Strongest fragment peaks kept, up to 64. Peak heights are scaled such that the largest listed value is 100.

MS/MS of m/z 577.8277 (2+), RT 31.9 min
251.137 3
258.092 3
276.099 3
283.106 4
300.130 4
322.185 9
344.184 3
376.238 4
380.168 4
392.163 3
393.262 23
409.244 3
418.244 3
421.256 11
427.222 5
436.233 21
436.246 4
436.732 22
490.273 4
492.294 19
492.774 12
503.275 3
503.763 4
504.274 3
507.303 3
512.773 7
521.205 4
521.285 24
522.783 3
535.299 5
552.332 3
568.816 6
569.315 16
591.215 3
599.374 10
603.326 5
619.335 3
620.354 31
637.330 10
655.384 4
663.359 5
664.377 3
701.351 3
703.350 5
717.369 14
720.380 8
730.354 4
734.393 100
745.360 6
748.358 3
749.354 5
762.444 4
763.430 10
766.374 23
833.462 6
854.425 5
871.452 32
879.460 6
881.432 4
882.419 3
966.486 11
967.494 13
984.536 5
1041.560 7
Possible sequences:
- LGLHNQGIFR [confident]
Mods: none; Calculated monoisotopic mass: 1153.6356 Da; Intensity explained: 69%; Cleavages seen: 8 of 9; Observed mass: 1153.641 Da; Order not shown by the fragments: F9-R10
Peak assignments:
322.185,y2
492.294,y4
620.354,y5
734.393,y6
871.452,y7
436.233,y7++
984.536,y8
492.774,y8++
1041.560,y9
521.285,y9++
421.256,b4
535.299,b5
663.359,b6
720.380,b7
833.462,b8
418.244,y3-NH3
603.326,y5-NH3
717.369,y6-NH3
854.425,y7-NH3
512.773,y9-NH3++
703.350,b7-NH3
393.262,a4
507.303,a5
568.816,p-H2O++
569.315,p-NH3++
300.130,int. NQG
380.168,int. HNQ
436.732,y7++ iso1

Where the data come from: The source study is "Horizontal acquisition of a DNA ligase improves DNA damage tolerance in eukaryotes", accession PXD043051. Sampled organism(s): Adineta vaga. Recorded for this sample: material: whole animal soluble protein extract. Digested with trypsin. Run on timsTOF Pro.